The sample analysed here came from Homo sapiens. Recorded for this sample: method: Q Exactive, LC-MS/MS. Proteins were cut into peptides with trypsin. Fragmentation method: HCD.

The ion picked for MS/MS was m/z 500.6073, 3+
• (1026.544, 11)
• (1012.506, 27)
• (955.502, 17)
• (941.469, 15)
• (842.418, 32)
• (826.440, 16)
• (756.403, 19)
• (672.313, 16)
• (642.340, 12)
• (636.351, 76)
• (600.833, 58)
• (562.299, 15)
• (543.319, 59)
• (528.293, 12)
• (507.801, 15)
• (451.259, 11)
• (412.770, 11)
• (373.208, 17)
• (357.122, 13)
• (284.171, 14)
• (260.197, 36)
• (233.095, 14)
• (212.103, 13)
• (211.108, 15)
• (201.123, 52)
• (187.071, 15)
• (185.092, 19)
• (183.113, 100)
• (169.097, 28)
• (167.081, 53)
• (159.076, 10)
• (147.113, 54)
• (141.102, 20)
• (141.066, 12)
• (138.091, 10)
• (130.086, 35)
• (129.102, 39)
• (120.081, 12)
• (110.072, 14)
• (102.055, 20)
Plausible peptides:
1. EVADAIRLNEELK [0.99]
Mods: none | Formula: C64H110N18O23 | Error: +0.6 ppm | Share of listed intensity explained: 49% | Bond coverage: 8 of 12 | Protein match: 45 kDa calcium-binding protein (SDF4, Q9BRK5) | Residues: 176-188 | Observed mass: 1498.800 Da | Residues the ladder does not order: E1-V2, L8-E11
Peaks accounted for:
• (1026.544, 11) [n/a]
• (1012.506, 27) [n/a]
• (955.502, 17) [n/a]
• (941.469, 15) [n/a]
• (842.418, 32) [n/a]
• (826.440, 16) [n/a]
• (756.403, 19) [n/a]
• (672.313, 16) [n/a]
• (642.340, 12) [n/a]
• (636.351, 76) [y11^2]
• (600.833, 58) [y10^2]
• (562.299, 15) [n/a]
• (543.319, 59) [y9^2]
• (528.293, 12) [n/a]
• (507.801, 15) [y8^2]
• (451.259, 11) [y7^2]
• (412.770, 11) [n/a]
• (373.208, 17) [y6^2]
• (357.122, 13) [n/a]
• (284.171, 14) [n/a]
• (260.197, 36) [y2]
• (233.095, 14) [n/a]
• (212.103, 13) [n/a]
• (211.108, 15) [b2-H2O]
• (201.123, 52) [a2]
• (187.071, 15) [int(AD)]
• (185.092, 19) [n/a]
• (183.113, 100) [n/a]
• (169.097, 28) [n/a]
• (167.081, 53) [n/a]
• (159.076, 10) [int(AD-CO)]
• (147.113, 54) [y1]
• (141.102, 20) [n/a]
• (141.066, 12) [n/a]
• (138.091, 10) [n/a]
• (130.086, 35) [y1-NH3]
• (129.102, 39) [y1-H2O]
• (120.081, 12) [n/a]
• (110.072, 14) [n/a]
• (102.055, 20) [a1]